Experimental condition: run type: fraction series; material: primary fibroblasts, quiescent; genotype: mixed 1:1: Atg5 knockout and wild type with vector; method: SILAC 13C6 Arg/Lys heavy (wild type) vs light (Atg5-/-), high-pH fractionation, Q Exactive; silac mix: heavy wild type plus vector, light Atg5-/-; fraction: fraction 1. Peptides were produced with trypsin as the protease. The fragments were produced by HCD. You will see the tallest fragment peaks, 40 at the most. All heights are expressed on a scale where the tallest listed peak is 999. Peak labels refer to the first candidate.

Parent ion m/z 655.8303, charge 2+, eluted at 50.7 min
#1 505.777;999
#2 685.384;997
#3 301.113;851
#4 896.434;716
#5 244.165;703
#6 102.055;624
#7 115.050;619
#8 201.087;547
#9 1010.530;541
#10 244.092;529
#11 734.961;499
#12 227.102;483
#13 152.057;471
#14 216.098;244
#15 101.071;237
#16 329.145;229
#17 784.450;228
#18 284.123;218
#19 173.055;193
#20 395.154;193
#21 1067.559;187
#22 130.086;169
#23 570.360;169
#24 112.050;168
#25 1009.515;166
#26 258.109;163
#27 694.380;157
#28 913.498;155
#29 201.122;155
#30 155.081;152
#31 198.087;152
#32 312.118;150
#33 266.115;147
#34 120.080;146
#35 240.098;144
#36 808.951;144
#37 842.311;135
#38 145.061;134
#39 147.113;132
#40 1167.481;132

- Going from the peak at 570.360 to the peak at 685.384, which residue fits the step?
  The spacing comes out at 115.024. That corresponds to aspartate (D), residue mass 115.027.

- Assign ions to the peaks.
  y1+ +K = 147.113, y2+ +P = 244.165, y5+ +VNL = 570.360, y6+ +D = 685.384, y7+ +V = 784.450, y8+ +E = 913.498, y9++ +P = 505.777, y10+ +G = 1067.559, b1+ +[Carbamyl]-A = 115.050, b2+ +E = 244.092, b3+ +G = 301.113, y1-NH3+ = 130.086, a2+ = 216.098, int(GP) = 155.081, int(PE) = 227.102, int(EGP-H2O) = 266.115, int(EGP) = 284.123, int(DVN) = 329.145, imm. E = 102.055

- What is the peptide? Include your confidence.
  [Carbamyl]-AEGPEVDVNLPK, 99%

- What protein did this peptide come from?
  Neuroblast differentiation-associated protein AHNAK (AHNAK, Q09666), residues 764 to 775.

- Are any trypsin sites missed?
  No missed cleavages.

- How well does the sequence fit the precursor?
  Referenced to the computed m/z of 655.8330, the error is -4.1 ppm.